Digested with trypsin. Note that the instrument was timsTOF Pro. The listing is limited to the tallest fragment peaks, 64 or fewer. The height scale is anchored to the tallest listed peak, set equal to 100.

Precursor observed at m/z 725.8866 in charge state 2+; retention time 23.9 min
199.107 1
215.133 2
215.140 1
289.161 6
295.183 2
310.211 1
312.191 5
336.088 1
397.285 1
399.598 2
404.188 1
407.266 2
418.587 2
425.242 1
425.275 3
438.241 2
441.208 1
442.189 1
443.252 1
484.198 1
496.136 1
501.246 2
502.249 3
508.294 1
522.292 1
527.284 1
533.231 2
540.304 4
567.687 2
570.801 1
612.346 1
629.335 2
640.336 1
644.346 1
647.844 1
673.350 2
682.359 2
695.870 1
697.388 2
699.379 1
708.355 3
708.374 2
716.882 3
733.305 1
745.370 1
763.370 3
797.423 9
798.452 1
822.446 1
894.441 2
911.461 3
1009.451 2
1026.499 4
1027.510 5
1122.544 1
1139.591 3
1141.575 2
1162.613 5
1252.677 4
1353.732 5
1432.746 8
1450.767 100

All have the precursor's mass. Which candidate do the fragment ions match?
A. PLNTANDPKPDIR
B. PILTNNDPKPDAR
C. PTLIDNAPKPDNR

C, that is, PTLIDNAPKPDNR.

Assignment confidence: 0.99
Interpreted peaks:
y2	289.16
y3	404.19
y4	501.25
y5	629.34
y7	797.42
y8	911.46
y9	1026.50
y10	1139.59
y11	1252.68
y12	1353.73
b2	199.11
b3	312.19
b4	425.28
b5	540.30
b8	822.45
b11	1162.61
y6-H2O	708.37
y8-NH3	894.44
y9-NH3	1009.45
y10-NH3	1122.54
b4-H2O	407.27
b5-H2O	522.29
b7-NH3	708.36
prec-H2O^2	716.88
prec	1450.77
int. TLID	443.25
y9 13C	1027.51